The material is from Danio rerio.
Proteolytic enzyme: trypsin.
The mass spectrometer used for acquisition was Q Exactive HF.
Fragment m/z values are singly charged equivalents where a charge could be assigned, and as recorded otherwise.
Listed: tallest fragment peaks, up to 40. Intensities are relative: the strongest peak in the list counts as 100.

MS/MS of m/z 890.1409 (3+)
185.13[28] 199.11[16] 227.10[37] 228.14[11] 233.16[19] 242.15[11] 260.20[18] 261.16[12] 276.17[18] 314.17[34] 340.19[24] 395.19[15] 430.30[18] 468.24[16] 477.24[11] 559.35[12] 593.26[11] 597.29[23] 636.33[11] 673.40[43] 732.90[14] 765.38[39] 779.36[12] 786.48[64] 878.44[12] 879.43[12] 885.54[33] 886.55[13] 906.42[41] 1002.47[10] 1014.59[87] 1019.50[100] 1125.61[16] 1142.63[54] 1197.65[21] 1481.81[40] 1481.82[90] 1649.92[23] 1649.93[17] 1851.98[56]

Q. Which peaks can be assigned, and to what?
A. 260.20 [y2 +LK], 430.30 [y4 +GI], 559.35 [y5 +E], 673.40 [y6 +N], 786.48 [y7 +L], 885.54 [y8 +V], 1014.59 [y9 +E], 1142.63 [y10 +Q], 1481.82 [y13 +PEL], 1649.92 [y15 +PA], 185.13 [b2 +AL], 314.17 [b3 +E], 906.42 [b8], 1019.50 [b9 +I], 1125.61 [y10-17], 732.90 [y13-17^2+], 1002.47 [b9-17], 199.11 [int(PE-28)], 227.10 [int(PE)], 228.14 [int(NI)], 242.15 [int(LQ)], 340.19 [int(PEL)], 395.19 [int(PAPE)], 597.29 [int(PELQE)]

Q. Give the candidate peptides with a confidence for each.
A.
  ALELYSDNIPAPELQEVLNEGILK 99%